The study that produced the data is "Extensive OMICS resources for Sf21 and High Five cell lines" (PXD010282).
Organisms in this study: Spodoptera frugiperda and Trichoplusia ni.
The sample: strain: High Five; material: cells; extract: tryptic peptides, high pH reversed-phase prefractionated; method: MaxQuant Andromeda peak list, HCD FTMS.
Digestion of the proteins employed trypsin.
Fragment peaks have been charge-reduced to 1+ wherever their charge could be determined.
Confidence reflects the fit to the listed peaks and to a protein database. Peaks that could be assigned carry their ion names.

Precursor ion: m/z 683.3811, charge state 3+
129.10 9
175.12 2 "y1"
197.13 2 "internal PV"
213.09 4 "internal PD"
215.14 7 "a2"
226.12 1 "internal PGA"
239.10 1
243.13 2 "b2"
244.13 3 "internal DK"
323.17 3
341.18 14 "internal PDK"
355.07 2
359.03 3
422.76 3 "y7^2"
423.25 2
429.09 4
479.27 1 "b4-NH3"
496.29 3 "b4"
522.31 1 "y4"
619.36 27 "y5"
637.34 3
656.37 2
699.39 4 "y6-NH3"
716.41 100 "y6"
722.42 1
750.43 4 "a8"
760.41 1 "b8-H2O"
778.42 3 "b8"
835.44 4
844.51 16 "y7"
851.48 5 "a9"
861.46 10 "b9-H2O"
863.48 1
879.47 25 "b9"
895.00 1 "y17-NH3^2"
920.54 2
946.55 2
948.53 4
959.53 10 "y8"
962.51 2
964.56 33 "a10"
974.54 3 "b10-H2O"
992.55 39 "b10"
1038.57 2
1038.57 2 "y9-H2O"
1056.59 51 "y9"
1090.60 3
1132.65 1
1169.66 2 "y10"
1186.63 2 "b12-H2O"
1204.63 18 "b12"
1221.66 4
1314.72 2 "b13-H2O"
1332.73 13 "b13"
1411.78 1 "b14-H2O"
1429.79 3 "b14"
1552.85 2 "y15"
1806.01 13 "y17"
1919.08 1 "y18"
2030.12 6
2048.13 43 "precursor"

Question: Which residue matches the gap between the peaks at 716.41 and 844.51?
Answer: The gap amounts to 128.10; the matching residue is lysine (K) at residue mass 128.09.

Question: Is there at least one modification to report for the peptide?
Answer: None.

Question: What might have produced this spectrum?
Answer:
1. ELPRPGAGTLPDKPPVFTR (confidence 0.99)

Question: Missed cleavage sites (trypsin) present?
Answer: Zero.

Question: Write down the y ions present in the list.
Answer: y1, y4, y5, y6, y7, y8, y9, y10, y15, y17 and y18.